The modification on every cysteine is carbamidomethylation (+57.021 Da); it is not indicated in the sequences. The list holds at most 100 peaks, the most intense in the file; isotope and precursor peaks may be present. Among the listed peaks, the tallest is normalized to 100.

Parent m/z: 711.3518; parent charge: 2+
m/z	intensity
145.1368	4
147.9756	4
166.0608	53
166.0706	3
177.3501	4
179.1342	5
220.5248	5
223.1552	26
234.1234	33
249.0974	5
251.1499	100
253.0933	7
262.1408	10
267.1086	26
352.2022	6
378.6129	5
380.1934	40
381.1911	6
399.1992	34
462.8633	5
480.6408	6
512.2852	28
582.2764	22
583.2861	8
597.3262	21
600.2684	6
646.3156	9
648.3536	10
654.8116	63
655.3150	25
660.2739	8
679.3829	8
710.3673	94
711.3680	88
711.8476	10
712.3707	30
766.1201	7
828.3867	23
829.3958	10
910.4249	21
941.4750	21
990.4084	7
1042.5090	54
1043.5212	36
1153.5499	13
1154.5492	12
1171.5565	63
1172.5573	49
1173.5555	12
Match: IHETLSNDLHDK [very strong]
Modified residues: none; Molecular formula: C60H96N18O22; Calculated mass: 1420.6947 Da; Error: -3.9 ppm; Explained intensity: 60%; Bond coverage: 8 of 11; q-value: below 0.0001; Taxon: Bdellovibrio bacteriovorus; Observed mass: 1420.689 Da; Residues whose order the peaks leave open: S6-D8, D11-K12
Ion assignments: 223.1552 (a2), 249.0974 (int(HE-H2O)), 251.1499 (b2), 253.0933 (int(HD)), 262.1408 (y2), 267.1086 (int(HE)), 352.2022 (a3), 380.1934 (b3), 381.1911 (y3-H2O), 399.1992 (y3), 512.2852 (y4), 654.8116 (y11^2), 655.3150 (y11^2 isotope), 828.3867 (y7), 829.3958 (y7 isotope), 910.4249 (b8), 941.4750 (y8), 1042.5090 (y9), 1043.5212 (y9 isotope), 1153.5499 (y10-H2O), 1154.5492 (y10-H2O isotope), 1171.5565 (y10), 1172.5573 (y10 isotope), 1173.5555 (y10 2nd isotope)

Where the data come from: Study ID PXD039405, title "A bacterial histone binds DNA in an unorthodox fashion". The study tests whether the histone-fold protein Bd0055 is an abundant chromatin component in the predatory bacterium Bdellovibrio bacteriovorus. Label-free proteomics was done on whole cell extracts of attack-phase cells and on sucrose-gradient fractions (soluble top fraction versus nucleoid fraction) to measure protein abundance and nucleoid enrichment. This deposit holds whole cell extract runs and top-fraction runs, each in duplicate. Whole cell extracts or sucrose-gradient fractions digested with LysC/trypsin (iST PreOmics kit); nano-LC C18 with DMSO/formic acid gradients; data-dependent positive mode on Q Exactive (HCD) or LTQ Orbitrap Velos (CID); MaxQuant label-free quantification. Sample details: organism: Bdellovibrio bacteriovorus; material: cells; extract: whole cell extract; method: Q Exactive, HCD, 120 min gradient. Digestion enzyme: trypsin. The fragments were produced by HCD.